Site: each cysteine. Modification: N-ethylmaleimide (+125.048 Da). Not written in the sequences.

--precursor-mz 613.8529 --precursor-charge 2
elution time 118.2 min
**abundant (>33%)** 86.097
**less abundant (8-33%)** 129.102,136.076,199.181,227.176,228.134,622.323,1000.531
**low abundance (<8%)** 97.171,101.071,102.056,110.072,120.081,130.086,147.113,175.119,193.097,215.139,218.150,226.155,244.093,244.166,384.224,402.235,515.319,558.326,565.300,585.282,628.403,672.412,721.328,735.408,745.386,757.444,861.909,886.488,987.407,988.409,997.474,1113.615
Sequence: ILNEEILGTPK, confident, 99%
PTMs: none
Elemental formula: C55H95N13O18
Theoretical neutral mass: 1225.6918 Da
Backbone bonds with an ion: 9 of 10
From protein: Zinc finger protein su(Hw) (su(Hw), P08970)
Residues: 73-83
Taxon: Drosophila melanogaster
Measured neutral mass: 1225.691 Da
Matched peaks:
86.10 Imm-L/I
102.06 Imm-E
129.10 y1-H2O
130.09 y1-NH3
147.11 y1
199.18 a2
226.16 y2-H2O
227.18 b2
228.13 int(LN)
244.09 int(NE)
244.17 y2
384.22 y4-H2O
402.24 y4
515.32 y5
628.40 y6
757.44 y7
886.49 y8
1000.53 y9
1113.62 y10

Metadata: The specimen is from Drosophila melanogaster. Experimental condition: strain: S2R+; material: cells; genotype: control knockdown (lacZ dsRNA). The sample was digested using trypsin. Acquisition details: instrument Q Exactive Plus, fragmentation HCD.